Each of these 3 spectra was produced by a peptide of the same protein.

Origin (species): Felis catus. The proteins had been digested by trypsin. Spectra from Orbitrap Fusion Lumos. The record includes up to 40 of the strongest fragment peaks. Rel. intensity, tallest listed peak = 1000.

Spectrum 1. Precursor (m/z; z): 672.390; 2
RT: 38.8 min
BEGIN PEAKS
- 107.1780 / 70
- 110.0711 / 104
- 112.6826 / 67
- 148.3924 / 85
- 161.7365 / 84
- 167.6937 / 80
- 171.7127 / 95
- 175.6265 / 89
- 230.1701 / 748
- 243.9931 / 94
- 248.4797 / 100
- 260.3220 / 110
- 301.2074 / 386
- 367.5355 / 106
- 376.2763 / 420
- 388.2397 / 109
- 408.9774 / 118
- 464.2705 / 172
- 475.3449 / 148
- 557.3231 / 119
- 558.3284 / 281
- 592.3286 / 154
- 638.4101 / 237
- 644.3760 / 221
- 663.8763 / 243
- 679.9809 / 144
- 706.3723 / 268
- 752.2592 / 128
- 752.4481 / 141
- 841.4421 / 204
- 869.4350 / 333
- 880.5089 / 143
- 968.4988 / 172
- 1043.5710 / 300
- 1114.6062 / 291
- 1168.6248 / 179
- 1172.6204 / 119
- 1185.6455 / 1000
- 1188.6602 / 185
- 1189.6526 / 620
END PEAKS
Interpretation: (+229.16)-AYQNYVK(+229.16) (confident)
Peak labels:
- 230.1701: tag ion
- 301.2074: b1
- 376.2763: y1
- 464.2705: b2
- 475.3449: y2
- 592.3286: b3
- 638.4101: y3
- 663.8763: parent-NH3 2+
- 706.3723: b4
- 752.4481: y4
- 841.4421: a5
- 869.4350: b5
- 880.5089: y5
- 968.4988: b6
- 1043.5710: y6

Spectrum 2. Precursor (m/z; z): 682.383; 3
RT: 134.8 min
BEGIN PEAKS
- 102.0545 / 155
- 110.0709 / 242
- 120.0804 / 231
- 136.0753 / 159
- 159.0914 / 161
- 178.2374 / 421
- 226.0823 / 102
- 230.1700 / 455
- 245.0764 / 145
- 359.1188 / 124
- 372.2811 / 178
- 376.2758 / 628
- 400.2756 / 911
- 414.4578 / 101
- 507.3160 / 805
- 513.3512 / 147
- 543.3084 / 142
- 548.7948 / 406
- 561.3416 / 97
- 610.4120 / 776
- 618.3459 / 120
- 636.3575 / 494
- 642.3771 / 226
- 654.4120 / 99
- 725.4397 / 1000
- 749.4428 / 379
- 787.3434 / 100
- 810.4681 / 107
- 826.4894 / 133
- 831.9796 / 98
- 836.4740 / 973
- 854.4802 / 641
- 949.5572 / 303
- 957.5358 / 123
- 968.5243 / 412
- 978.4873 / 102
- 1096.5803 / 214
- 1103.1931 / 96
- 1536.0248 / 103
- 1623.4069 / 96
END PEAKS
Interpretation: (+229.16)-GLPIDENQLSLEMK(+229.16) (confident)
Peak labels:
- 102.0545: immonium E
- 230.1700: tag ion
- 245.0764: DE internal
- 359.1188: DEN internal
- 372.2811: a2
- 376.2758: y1
- 400.2756: b2
- 507.3160: y2
- 610.4120: b4
- 618.3459: y3-H2O
- 636.3575: y3
- 725.4397: b5
- 749.4428: y4
- 826.4894: a6
- 836.4740: y5
- 854.4802: b6
- 949.5572: y6
- 968.5243: b7
- 1096.5803: b8

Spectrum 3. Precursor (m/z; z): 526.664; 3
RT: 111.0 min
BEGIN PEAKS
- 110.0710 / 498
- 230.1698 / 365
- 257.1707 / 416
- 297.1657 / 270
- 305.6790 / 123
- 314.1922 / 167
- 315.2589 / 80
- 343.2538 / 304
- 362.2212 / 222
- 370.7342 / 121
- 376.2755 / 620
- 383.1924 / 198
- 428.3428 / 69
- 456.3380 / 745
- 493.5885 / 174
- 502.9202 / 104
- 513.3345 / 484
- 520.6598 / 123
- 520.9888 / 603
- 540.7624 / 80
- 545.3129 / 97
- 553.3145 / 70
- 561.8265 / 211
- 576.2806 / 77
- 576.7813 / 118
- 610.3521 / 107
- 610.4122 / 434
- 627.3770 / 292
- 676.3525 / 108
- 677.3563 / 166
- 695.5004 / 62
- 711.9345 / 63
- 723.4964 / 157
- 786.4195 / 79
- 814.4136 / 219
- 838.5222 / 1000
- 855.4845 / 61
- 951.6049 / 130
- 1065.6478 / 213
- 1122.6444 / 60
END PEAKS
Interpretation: (+229.16)-LLPGLDLNHK(+229.16) (confident)
Peak labels:
- 110.0710: immonium H
- 230.1698: tag ion
- 257.1707: y2 2+
- 305.6790: y3-NH3 2+
- 314.1922: y3 2+
- 315.2589: a1
- 343.2538: b1
- 362.2212: y4-NH3 2+
- 370.7342: y4 2+
- 376.2755: y1
- 383.1924: PGLD internal
- 428.3428: a2
- 456.3380: b2
- 513.3345: y2
- 520.6598: parent-H2O 3+
- 520.9888: parent-NH3 3+
- 553.3145: y8-NH3 2+
- 561.8265: y8 2+
- 610.3521: y3-NH3
- 610.4122: b4
- 627.3770: y3
- 695.5004: a5
- 723.4964: b5
- 838.5222: b6
- 855.4845: y5
- 951.6049: b7
- 1065.6478: b8
- 1122.6444: y8

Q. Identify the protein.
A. Neprilysin (MME, A0ABI7WS94).

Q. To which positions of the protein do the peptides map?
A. GLPIDENQLSLEMK (260-273), AYQNYVK (660-666), LLPGLDLNHK (673-682).

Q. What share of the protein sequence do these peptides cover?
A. 31 of its 749 residues (4%).